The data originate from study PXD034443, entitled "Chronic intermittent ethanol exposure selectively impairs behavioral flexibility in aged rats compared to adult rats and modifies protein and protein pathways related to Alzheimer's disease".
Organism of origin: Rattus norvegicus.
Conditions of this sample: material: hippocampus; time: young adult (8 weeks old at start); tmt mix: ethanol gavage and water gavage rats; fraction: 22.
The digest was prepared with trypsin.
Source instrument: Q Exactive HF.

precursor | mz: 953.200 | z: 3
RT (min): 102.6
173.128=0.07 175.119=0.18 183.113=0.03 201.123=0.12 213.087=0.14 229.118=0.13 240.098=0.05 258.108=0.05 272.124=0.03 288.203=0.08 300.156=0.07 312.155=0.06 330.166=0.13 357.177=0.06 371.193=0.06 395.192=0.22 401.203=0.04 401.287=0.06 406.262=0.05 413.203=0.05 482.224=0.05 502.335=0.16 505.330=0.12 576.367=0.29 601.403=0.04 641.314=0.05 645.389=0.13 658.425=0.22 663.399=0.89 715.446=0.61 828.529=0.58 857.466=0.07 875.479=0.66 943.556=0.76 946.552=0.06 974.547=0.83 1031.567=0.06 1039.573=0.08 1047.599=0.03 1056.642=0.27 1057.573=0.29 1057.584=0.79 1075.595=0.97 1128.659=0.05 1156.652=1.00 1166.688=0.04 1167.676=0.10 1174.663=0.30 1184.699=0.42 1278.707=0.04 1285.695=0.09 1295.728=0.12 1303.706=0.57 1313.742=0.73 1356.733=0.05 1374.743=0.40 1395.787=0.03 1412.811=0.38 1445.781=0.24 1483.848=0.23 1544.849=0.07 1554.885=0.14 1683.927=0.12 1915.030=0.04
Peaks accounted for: 175.119: y1 | 288.203: y2 | 401.287: y3 | 502.335: y4 | 601.403: y5 | 658.425: y6 | 715.446: y7 | 828.529: y8 | 943.556: y9 | 1056.642: y10 | 1184.699: y11 | 1313.742: y12 | 1412.811: y13 | 1483.848: y14 | 1554.885: y15 | 1683.927: y16 | 406.262: b1 | 505.330: b2 | 576.367: b3 | 663.399: b4 | 875.479: b6 | 974.547: b7 | 1075.595: b8 | 1174.663: b9 | 1303.706: b10 | 1374.743: b11 | 1445.781: b12 | 1544.849: b13 | 1915.030: b16 | 1166.688: y11-H2O | 1167.676: y11-NH3 | 1295.728: y12-H2O | 1395.787: y13-NH3 | 645.389: b4-H2O | 857.466: b6-H2O | 1057.584: b8-H2O | 1156.652: b9-H2O | 1285.695: b10-H2O | 1356.733: b11-H2O | 946.552: a7 | 1047.599: a8 | 173.128: int. VT-CO | 183.113: int. VT-H2O | 201.123: int. VT | 213.087: int. PD | 229.118: int. VE | 240.098: int. EQ-H2O | 258.108: int. EQ | 272.124: int. EAA | 300.156: int. VEA | 312.155: int. PDV | 330.166: int. TVE | 357.177: int. VEQ | 371.193: int. EQI | 401.203: int. TVEA | 413.203: int. PDVT | 641.314: int. PDVTVE
Sequence: (tmtpro)-TVASPDVTVEAAVEQIDIGGVTLLR - secure, 99%
Explained intensity: 95% | Backbone bonds with an ion: 23 of 24 | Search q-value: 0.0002 | Source protein: Bifunctional purine biosynthesis protein ATIC (Atic, O35567) | Protein positions: 109-133